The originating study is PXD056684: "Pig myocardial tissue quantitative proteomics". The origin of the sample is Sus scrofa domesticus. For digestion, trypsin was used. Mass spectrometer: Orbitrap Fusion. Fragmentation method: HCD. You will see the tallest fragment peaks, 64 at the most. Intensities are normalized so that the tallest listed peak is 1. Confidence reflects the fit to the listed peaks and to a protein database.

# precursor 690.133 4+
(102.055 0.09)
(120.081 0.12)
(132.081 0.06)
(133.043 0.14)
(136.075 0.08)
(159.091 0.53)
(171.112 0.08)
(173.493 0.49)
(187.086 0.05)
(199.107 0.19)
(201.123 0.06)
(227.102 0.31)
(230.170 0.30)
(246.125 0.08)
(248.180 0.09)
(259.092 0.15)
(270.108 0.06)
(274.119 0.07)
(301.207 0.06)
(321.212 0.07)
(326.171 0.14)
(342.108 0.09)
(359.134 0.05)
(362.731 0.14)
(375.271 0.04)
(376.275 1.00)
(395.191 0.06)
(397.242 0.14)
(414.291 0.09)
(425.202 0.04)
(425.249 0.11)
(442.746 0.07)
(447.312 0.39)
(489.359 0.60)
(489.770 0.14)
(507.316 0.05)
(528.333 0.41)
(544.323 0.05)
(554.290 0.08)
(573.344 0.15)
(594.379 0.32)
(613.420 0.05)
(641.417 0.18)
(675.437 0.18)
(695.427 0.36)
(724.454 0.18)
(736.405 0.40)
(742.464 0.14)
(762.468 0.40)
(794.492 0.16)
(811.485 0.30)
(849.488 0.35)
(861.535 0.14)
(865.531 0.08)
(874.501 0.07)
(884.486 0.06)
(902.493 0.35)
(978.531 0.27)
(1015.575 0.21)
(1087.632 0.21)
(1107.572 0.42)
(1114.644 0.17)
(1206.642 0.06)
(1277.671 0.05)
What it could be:
- [+229.1629]-ALNLTC[+57.0215]IVWGDPTPEVSWLK[+229.1629]	very high
Chemical formula: C122[13C]8H203N27[15N]2O34S
Calculated mass: 2756.4977 Da
Explained intensity: 55%
Cleavages seen: 14 of 19
Stretches of unproven order: W9-T13, P14-E15
Interpreted peaks:
mz,ion
102.055,immonium E
133.043,immonium C(cam)
159.091,immonium W
171.112,PT-CO internal
199.107,PT internal
227.102,PE internal
230.170,intact tag
246.125,C[+57.0215]I-CO internal
270.108,GDP internal
274.119,C[+57.0215]I internal
301.207,b1
326.171,PEV internal
359.134,WGD internal
376.275,y1
414.291,b2
425.202,PTPE internal
489.359,y2
528.333,b3
544.323,y7++
613.420,a4
641.417,b4
675.437,y3
724.454,b5-H2O
742.464,b5
762.468,y4
861.535,y5
874.501,a6
884.486,b6-H2O
902.493,b6
1015.575,b7
1087.632,y7
1114.644,b8